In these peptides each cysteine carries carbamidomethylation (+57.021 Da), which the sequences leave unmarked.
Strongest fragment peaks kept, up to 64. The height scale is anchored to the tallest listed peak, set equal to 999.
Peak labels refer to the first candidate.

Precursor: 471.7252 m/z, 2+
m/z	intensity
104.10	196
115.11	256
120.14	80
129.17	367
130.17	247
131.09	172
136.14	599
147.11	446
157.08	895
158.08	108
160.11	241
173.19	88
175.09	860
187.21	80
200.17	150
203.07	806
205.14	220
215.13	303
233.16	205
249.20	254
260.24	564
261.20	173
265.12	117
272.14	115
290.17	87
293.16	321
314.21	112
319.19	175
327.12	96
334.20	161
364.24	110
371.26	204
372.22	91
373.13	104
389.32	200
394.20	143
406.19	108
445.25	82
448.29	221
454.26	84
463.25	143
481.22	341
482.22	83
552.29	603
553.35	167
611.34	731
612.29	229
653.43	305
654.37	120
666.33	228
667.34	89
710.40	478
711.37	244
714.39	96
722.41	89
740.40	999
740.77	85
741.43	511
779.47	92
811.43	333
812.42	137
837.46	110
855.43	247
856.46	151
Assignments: {"129.17": "y1-H2O", "136.14": "immonium Y", "147.11": "y1", "175.09": "a2", "203.07": "b2", "260.24": "y2", "272.14": "b3-H2O", "290.17": "b3", "373.13": "b4-H2O", "389.32": "y3", "552.29": "y4", "553.35": "y4 isotope", "653.43": "y5", "654.37": "y5 isotope", "722.41": "y6-H2O", "740.40": "y6", "837.46": "y7-H2O", "855.43": "y7", "856.46": "y7 isotope"}
Assignment: SDSTYEIK
Conf.: 99%
PTMs: none
Intensity explained: 42%
Backbone bonds with an ion: 7 of 7
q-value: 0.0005
Protein: Aspartate carbamoyltransferase catalytic subunit (pyrB, A9A2Q5)
Position in protein: 196-203
Organism: Nitrosopumilus maritimus
Observed mass: 941.436 Da

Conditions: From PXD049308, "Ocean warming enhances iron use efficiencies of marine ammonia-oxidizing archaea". Sample source (organism): Nitrosopumilus maritimus SCM1. The study asks how growth temperature and iron availability interact to shape iron requirements and iron use efficiency in the marine ammonia-oxidizing archaeon Nitrosopumilus maritimus SCM1. Cultures were grown at 23, 27 and 32 °C under low-iron (250 nM) and high-iron (1.25 µM) conditions, and whole-cell proteomes were compared. Sample details: strain: SCM1; material: whole cells; medium: trace metal clean medium with 1 mM ammonia. Cleaved with trypsin. Note that the instrument was Orbitrap Fusion. Fragments were measured at unit resolution, so match them within 0.5 m/z.